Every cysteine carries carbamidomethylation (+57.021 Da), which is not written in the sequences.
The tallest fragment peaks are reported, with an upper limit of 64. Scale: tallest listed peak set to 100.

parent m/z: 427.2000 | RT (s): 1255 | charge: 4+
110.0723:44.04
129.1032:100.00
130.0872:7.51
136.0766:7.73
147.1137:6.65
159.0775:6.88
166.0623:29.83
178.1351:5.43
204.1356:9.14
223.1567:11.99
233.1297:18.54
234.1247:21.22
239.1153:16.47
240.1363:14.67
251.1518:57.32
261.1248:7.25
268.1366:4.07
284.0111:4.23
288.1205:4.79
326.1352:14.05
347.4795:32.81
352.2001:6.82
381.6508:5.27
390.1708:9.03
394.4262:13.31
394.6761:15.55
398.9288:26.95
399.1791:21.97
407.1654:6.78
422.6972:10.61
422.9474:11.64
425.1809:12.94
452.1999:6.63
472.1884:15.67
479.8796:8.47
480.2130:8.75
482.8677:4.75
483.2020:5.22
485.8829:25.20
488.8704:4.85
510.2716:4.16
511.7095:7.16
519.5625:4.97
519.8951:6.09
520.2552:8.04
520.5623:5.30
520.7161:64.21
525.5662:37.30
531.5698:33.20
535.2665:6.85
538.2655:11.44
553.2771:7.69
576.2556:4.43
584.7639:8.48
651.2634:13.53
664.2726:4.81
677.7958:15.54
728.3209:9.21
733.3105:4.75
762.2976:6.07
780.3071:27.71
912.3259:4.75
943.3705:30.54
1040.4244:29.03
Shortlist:
- IHTGEKPYGCAQCGK: moderate
- IHTGEKPYACGQCGK: very weak
The fragments do not clearly separate these candidates.
Neutral mass: 1704.771 Da
Peak identities (best match): [(110.0723, "Imm-H"), (129.1032, "y1-H2O"), (130.0872, "y1-NH3"), (136.0766, "Imm-Y"), (147.1137, "y1"), (159.0775, "int. TG"), (204.1356, "y2"), (223.1567, "a2"), (233.1297, "int. PY-CO"), (239.1153, "int. HT"), (251.1518, "b2"), (261.1248, "int. PY"), (288.1205, "int. TGE"), (352.2001, "b3"), (398.9288, "y14++++"), (399.1791, "y14++++ 13C"), (422.6972, "prec-H2O++++"), (422.9474, "prec-NH3++++"), (425.1809, "int. HTGE"), (452.1999, "y12+++"), (472.1884, "y8++"), (485.8829, "y13+++"), (520.2552, "b5-H2O"), (520.5623, "b14+++"), (520.7161, "y9++"), (531.5698, "y14+++"), (538.2655, "b5"), (576.2556, "y10-NH3++"), (584.7639, "y10++"), (677.7958, "y12++"), (728.3209, "y13++"), (780.3071, "y7"), (943.3705, "y8"), (1040.4244, "y9")]

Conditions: The sample was obtained from Homo sapiens. Fragmentation | HCD.